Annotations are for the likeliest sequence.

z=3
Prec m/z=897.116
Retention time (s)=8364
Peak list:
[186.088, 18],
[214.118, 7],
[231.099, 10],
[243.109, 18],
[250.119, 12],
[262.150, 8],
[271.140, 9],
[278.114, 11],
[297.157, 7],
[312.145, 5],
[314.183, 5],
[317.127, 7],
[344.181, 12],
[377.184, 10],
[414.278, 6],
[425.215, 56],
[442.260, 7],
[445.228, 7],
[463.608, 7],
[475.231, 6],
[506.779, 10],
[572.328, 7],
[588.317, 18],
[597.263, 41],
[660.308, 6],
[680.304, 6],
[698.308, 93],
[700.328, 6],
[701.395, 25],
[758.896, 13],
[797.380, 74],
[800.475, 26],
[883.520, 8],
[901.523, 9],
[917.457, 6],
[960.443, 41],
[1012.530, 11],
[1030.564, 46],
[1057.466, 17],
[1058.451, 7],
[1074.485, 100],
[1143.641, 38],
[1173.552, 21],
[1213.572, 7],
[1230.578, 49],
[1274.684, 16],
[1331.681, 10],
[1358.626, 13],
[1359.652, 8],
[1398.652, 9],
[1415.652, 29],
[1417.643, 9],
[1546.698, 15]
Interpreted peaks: {"262.150": "y2+", "425.215": "y3+", "597.263": "y5+", "698.308": "y6+", "797.380": "y7+", "960.443": "y8+", "1074.485": "y9+", "1173.552": "y10+", "1230.578": "y11+", "1358.626": "y12+", "1415.652": "y13+", "1546.698": "y14+", "475.231": "b5+", "588.317": "b6+", "701.395": "b7+", "800.475": "b8+", "901.523": "b9+", "1030.564": "b10+", "1143.641": "b11+", "572.328": "b11++", "1274.684": "b12+", "758.896": "b15++", "680.304": "y6-H2O+", "1057.466": "y9-NH3+", "883.520": "b9-H2O+", "442.260": "b9-H2O++", "506.779": "b10-H2O++", "186.088": "GQ internal", "214.118": "VN internal", "231.099": "TE internal", "243.109": "GQG internal", "250.119": "NY-CO internal", "271.140": "GVN internal", "278.114": "NY internal", "317.127": "MGQ internal", "344.181": "TEL internal", "377.184": "VNY internal"}
Best candidate: KMGTGLLVTELMGQGVNYVTGDYSR
Reliability: 99%
Modified residues: none
Chemical formula: C116H189N31O38S2
Monoisotopic mass: 2688.3251 Da
Bond coverage: 18 of 24
Residues the ladder does not order: K1-G5, G21-D22, S24-R25

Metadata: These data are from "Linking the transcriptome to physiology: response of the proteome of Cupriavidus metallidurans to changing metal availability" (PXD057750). The sample material stems from Cupriavidus metallidurans CH34. The protease used was trypsin. The instrument was Orbitrap Exploris 480, and the fragmentation method was HCD.